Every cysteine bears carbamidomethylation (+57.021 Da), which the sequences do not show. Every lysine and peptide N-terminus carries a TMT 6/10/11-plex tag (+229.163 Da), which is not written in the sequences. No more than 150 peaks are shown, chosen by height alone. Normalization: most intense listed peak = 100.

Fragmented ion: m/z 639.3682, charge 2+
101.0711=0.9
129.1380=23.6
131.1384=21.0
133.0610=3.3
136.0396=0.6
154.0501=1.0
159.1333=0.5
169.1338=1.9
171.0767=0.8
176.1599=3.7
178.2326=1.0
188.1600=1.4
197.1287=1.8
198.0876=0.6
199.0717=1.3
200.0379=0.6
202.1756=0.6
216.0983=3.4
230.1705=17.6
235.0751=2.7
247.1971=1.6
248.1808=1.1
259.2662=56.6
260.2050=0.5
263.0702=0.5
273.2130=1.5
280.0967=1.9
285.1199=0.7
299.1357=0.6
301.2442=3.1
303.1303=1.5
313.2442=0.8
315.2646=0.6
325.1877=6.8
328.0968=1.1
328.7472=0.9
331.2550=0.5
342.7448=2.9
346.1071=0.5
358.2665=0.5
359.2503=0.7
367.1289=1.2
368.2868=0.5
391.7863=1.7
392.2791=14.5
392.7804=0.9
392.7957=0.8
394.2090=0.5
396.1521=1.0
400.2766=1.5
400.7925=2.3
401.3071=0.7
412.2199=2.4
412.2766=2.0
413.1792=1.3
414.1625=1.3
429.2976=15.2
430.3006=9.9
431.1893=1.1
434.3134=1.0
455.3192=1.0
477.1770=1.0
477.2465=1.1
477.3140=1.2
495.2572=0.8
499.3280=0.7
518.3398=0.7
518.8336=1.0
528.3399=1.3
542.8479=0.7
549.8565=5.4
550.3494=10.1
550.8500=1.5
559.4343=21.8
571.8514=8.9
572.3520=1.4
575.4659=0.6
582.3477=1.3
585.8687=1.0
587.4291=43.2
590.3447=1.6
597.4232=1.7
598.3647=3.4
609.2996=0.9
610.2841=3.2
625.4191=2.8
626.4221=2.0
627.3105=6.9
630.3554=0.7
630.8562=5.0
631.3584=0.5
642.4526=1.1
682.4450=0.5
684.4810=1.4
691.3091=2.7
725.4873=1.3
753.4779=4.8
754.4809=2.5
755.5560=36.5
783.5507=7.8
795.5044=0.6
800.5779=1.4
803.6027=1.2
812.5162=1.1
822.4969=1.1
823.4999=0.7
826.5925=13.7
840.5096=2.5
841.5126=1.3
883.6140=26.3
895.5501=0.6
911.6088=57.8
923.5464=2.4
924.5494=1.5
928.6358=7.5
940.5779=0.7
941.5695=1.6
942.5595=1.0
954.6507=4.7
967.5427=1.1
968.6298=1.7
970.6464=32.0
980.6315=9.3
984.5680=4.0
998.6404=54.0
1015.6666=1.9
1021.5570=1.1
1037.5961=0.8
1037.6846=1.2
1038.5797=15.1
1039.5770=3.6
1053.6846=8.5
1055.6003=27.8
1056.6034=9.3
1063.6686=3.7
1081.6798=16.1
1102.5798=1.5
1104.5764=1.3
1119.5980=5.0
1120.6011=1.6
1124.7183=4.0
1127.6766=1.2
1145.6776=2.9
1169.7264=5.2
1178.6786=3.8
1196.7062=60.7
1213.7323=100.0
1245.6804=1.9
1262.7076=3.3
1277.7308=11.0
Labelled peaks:
immonium Q 101.0711
tag reporter 129.1380
tag reporter 131.1384
y1 133.0610
y2-CH4SO 216.0983
intact tag 230.1705
y2-NH3 263.0702
y2 280.0967
y3-CH4SO 303.1303
internal-PVQ 325.1877
y3 367.1289
internal-PVQS 412.2199
y4-CH4SO 431.1893
y4-H2O 477.1770
a1 559.4343
b1 587.4291
y6-CH4SO 627.3105
prec-NH3++ 630.8562
prec-NH3++ isotope 631.3584
b2 684.4810
y6 691.3091
a3 755.5560
b3 783.5507
a4 883.6140
b4 911.6088
a5 970.6464
b5-H2O 980.6315
b5 998.6404
b6-CH4SO 1081.6798
b6-H2O 1127.6766
b6 1145.6776
prec 1277.7308
Best hit: KPVQSM[Oxidation]N (99%)
Mods: oxidation on M6; Error: +0.3 ppm; Share of listed intensity explained: 45%; Bond coverage: 6 of 6; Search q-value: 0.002; Protein: Spore coat protein F-like protein YhcQ (yhcQ, P54601); Protein positions: 112-118; Organism: Bacillus subtilis

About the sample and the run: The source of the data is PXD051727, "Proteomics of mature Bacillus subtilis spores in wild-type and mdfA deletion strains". This sample is of Bacillus subtilis PY79 origin. Sample details: strain: PY79; material: mature spores; extract: high pH reversed-phase peptide fraction; fraction: 5. The digest was prepared with trypsin. Instrument: Orbitrap Fusion.